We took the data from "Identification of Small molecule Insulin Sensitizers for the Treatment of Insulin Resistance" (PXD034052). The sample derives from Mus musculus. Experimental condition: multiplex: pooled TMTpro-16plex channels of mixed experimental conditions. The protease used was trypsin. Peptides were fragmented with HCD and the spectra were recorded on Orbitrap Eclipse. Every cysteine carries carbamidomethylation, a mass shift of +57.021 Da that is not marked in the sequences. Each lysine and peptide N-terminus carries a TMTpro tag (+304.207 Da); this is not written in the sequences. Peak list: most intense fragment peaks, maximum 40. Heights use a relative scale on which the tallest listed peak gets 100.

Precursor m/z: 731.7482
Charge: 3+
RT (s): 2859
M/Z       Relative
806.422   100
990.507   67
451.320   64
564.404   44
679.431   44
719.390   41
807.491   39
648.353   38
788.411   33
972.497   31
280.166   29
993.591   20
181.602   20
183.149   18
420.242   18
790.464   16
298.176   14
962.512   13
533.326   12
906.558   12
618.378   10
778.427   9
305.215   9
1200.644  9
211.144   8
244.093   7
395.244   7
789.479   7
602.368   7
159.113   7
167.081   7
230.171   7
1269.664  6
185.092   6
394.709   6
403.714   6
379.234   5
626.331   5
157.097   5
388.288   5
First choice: DIDASPSPLSVQDLK
Confidence in the match: 0.99
Formula: C84[13C]14H163N19[15N]4O32
Cleavages seen: 12 of 14
Source protein: SURP and G-patch domain-containing protein 1 (Sugp1, Q8CH02)
Position in protein: 403-417
Species: Mus musculus
Observed mass: 2192.223 Da
Peak identities:
806.42  b(5)
990.51  b(7)
451.32  y(1)
564.40  y(2)
679.43  y(3)
719.39  b(4)
807.49  y(4)
648.35  b(3)
788.41  b(5)-H2O
972.50  b(7)-H2O
280.17  internal-SPL-H2O
993.59  y(6)
183.15  internal-PL-CO
420.24  b(1)
790.46  y(4)-NH3
298.18  internal-SPL
962.51  a(7)
533.33  b(2)
906.56  y(5)
778.43  a(5)
305.22  intact tag
1200.64  b(9)
211.14  internal-PL
244.09  internal-QD
395.24  y(4)-H2O++
789.48  y(4)-H2O
602.37  y(8)++
167.08  internal-SP-H2O
1269.66  b(10)-H2O
185.09  internal-SP
157.10  internal-SP-CO